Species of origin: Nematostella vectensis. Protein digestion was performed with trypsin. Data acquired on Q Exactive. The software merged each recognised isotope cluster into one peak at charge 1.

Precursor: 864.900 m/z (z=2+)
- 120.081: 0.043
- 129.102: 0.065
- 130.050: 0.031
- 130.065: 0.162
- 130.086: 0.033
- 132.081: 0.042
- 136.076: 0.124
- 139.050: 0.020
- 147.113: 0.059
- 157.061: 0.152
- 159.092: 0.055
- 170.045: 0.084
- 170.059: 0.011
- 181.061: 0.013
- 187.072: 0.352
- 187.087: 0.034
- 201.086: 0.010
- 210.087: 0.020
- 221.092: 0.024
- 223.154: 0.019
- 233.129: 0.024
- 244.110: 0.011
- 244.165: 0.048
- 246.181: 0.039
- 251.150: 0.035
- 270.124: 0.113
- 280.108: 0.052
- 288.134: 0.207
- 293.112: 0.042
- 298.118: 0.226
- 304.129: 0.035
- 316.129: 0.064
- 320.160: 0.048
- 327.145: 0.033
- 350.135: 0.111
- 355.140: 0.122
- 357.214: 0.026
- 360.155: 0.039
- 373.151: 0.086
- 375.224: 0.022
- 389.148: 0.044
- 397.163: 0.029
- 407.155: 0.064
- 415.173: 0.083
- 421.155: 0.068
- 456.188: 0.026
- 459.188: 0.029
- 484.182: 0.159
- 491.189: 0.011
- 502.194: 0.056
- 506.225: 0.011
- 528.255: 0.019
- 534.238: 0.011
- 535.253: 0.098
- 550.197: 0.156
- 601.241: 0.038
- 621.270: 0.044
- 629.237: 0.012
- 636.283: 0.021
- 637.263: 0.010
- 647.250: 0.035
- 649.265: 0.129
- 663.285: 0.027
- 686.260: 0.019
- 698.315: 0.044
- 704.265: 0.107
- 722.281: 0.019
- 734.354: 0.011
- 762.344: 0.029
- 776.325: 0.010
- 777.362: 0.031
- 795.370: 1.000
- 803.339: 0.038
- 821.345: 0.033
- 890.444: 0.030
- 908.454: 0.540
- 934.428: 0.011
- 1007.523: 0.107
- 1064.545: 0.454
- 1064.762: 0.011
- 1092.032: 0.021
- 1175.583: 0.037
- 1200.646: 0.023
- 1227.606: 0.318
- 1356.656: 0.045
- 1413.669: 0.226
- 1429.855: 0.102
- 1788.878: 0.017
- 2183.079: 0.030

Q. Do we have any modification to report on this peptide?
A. Yes. The peptide carries the following: carbamidomethylation on C11.

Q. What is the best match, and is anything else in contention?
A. EWGEYGVLPYC[Carbamidomethyl]EVK (99%)

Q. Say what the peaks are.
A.
* 129.102 = y1-H2O
* 130.086 = y1-NH3
* 136.076 = Imm-Y
* 147.113 = y1
* 159.092 = Imm-W
* 187.072 = int. GE
* 221.092 = int. YG
* 244.110 = int. WG
* 246.181 = y2
* 288.134 = a2
* 293.112 = int. EY
* 298.118 = b2-H2O
* 316.129 = b2
* 320.160 = int. YGV
* 350.135 = int. GEY
* 355.140 = b3-H2O
* 357.214 = y3-H2O
* 373.151 = b3
* 375.224 = y3
* 389.148 = int. C[Carbamidomethyl]EV
* 407.155 = int. GEYG
* 421.155 = int. PYC[Carbamidomethyl]
* 484.182 = b4-H2O
* 502.194 = b4
* 534.238 = int. LPYC[Carbamidomethyl]
* 535.253 = y4
* 550.197 = int. PYC[Carbamidomethyl]E
* 647.250 = b5-H2O
* 649.265 = int. PYC[Carbamidomethyl]EV
* 698.315 = y5
* 704.265 = b6-H2O
* 722.281 = b6
* 777.362 = y6-H2O
* 795.370 = y6
* 803.339 = b7-H2O
* 821.345 = b7
* 890.444 = y7-H2O
* 908.454 = y7
* 934.428 = b8
* 1007.523 = y8
* 1064.545 = y9
* 1227.606 = y10
* 1356.656 = y11
* 1413.669 = y12

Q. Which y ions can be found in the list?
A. y1, y2, y3, y4, y5, y6, y7, y8, y9, y10, y11 and y12.

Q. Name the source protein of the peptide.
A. Aldehyde dehydrogenase domain-containing protein (NEMVEDRAFT_v1g181421, A7RSB4), residues 470 to 483; it is shared, with other genes numbering 1.